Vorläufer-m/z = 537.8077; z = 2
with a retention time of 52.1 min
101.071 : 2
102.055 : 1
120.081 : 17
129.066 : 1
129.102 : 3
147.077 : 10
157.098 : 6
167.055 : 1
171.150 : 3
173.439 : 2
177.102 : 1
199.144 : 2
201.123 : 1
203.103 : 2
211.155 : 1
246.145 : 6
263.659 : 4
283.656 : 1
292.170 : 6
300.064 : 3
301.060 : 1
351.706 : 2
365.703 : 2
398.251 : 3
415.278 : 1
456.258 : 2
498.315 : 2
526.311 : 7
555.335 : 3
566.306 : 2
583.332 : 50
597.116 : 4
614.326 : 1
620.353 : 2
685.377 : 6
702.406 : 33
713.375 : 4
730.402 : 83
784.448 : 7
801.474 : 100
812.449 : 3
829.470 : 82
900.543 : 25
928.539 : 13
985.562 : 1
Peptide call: RVAAQGFVVGA (0.99)
Chemical formula: C48H79N15O13 | Precursor error: +2.5 ppm | Explained intensity: 93% | Cleavages seen: 7 of 10 | Residues whose order the peaks leave open: R1-A4
Peak labels:
- 147.077: y2
- 246.145: y3
- 398.251: b4
- 526.311: b5
- 263.659: b5++
- 583.332: b6
- 292.170: b6++
- 730.402: b7
- 365.703: b7++
- 829.470: b8
- 928.539: b9
- 985.562: b10
- 129.066: y2-H2O
- 566.306: b6-NH3
- 283.656: b6-NH3++
- 713.375: b7-NH3
- 812.449: b8-NH3
- 456.258: b9-NH3++
- 498.315: a5
- 555.335: a6
- 702.406: a7
- 801.474: a8
- 900.543: a9
- 129.102: VG-CO internal
- 157.098: VG internal
- 171.150: VV-CO internal
- 199.144: VV internal
- 101.071: Imm-Q
- 120.081: Imm-F

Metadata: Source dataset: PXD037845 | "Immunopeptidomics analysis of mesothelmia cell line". Sample organism: Homo sapiens. No protease was used to prepare these peptides. Data were collected on Orbitrap Fusion.